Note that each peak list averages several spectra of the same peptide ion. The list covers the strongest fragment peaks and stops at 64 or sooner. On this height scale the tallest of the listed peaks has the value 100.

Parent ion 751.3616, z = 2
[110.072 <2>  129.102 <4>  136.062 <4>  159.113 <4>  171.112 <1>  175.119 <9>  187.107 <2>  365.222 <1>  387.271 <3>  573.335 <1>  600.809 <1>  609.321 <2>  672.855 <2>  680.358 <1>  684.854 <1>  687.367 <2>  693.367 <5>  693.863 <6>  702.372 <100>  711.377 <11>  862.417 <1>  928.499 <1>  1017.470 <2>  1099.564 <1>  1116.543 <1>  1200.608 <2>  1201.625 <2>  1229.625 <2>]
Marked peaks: 702.37: precursor-H3PO4 2+, 175.12: y1, 159.11: a2, 387.27: y3, 187.11: b2, 609.32: y11-H3PO4 2+, 1229.63: b12-H3PO4, 1017.47: b10-H3PO4, 1116.54: b11-H3PO4, 573.34: y5, 365.22: y6 2+
Peptide: SVT[Phospho]GNFSRGEVIR
Est. probability: 70%
Also possible: SVTGNFS[Phospho]RGEVIR, 25%
The doubt is over which residue is modified.
Source protein: Glutamate 5-kinase (proB, P0A7B5)

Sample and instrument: Sampled organism(s): Escherichia coli. Fragmentation: HCD.